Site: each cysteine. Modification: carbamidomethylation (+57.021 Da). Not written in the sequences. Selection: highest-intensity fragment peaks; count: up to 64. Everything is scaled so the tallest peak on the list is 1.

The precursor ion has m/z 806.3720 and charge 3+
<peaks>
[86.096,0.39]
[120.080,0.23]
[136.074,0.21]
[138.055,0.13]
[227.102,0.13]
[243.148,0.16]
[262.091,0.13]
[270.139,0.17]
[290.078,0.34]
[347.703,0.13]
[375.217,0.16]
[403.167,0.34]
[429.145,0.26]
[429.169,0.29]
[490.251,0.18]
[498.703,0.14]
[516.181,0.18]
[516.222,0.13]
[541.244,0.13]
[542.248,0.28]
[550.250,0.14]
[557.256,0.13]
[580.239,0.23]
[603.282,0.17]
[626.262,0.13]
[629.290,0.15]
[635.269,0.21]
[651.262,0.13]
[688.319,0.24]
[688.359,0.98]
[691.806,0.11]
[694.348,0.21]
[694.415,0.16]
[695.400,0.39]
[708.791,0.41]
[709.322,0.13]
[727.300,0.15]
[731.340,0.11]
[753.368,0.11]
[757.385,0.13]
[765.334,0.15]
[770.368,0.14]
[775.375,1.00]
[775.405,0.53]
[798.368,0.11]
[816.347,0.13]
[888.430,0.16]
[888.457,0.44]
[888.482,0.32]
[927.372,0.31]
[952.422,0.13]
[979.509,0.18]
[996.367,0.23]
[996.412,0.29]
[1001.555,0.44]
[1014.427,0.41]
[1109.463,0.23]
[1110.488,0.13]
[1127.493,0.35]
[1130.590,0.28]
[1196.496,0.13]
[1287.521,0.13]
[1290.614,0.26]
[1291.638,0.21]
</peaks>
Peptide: FPEDHTAESICELLSPTDDLK - 0.99
Molecular formula: C104H161N25O39S | Matched intensity: 50% | Backbone bonds with an ion: 12 of 20 | Protein match: Reversion-inducing cysteine-rich protein with Kazal motifs (RECK, O95980) | Protein positions: 449-469 | Neutral mass: 2416.094 Da | Residues the ladder does not order: F1-H5, A7-E8, P16-T17, D19-K21
Ions assigned: 375.217 [y3] | 490.251 [y4] | 688.359 [y6] | 775.375 [y7] | 888.457 [y8] | 1001.555 [y9] | 1130.590 [y10] | 1290.614 [y11] | 626.262 [b5] | 727.300 [b6] | 927.372 [b8] | 1014.427 [b9] | 1127.493 [b10] | 1287.521 [b11] | 708.791 [b12++] | 765.334 [b13++] | 757.385 [y7-H2O] | 996.412 [b9-H2O] | 498.703 [b9-H2O++] | 635.269 [b11-H2O++] | 227.102 [internal PE] | 290.078 [internal CE] | 86.096 [immonium L/I] | 120.080 [immonium F]

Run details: This one is from Homo sapiens. Proteolysis: trypsin. Acquisition instrument: TripleTOF 5600.